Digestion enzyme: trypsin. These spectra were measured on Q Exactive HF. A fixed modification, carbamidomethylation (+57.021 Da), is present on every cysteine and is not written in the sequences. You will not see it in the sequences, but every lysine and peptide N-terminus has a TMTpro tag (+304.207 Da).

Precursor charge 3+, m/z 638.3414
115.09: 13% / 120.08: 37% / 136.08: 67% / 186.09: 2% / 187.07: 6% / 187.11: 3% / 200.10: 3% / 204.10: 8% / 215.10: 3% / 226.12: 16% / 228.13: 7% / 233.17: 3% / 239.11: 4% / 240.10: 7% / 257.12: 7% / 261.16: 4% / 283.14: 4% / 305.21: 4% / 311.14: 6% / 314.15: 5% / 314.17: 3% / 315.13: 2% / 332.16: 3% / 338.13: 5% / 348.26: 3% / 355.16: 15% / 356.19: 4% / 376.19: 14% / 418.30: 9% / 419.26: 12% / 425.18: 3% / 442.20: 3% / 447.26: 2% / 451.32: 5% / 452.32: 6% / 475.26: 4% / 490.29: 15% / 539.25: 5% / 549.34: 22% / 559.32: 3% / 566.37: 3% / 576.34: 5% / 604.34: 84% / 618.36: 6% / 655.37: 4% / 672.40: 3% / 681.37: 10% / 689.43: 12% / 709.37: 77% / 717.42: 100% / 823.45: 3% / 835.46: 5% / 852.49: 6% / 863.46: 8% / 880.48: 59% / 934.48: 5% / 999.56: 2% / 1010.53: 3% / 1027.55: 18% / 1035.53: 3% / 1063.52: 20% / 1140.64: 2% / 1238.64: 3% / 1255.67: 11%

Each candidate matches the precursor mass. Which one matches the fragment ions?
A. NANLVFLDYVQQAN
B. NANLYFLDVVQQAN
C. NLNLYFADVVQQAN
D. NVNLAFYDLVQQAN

B
Tally of matched b and y ions: 6 for A, 10 for B, 5 for C and 3 for D.

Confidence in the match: very strong, 99%
Ions assigned:
  120.08 imm(F)
  136.08 imm(Y)
  186.09 y2-H2O
  187.07 y2-NH3
  187.11 internal DV-CO
  200.10 internal QA
  204.10 y2
  215.10 internal DV
  228.13 internal NL
  233.17 internal FL-CO
  257.12 internal QQ
  261.16 internal FL
  283.14 internal YF-CO
  305.21 tag ion
  311.14 internal YF
  314.15 y3-H2O
  314.17 internal DVV
  315.13 y3-NH3
  332.16 y3
  356.19 internal VQQ
  376.19 internal FLD
  419.26 b1
  442.20 y4-H2O
  475.26 internal FLDV
  490.29 b2
  539.25 internal YFLD
  576.34 a3
  604.34 b3
  689.43 a4
  717.42 b4
  852.49 a5
  863.46 b5-NH3
  880.48 b5
  999.56 a6
  1010.53 b6-NH3
  1027.55 b6
  1140.64 b7
  1238.64 b8-NH3
  1255.67 b8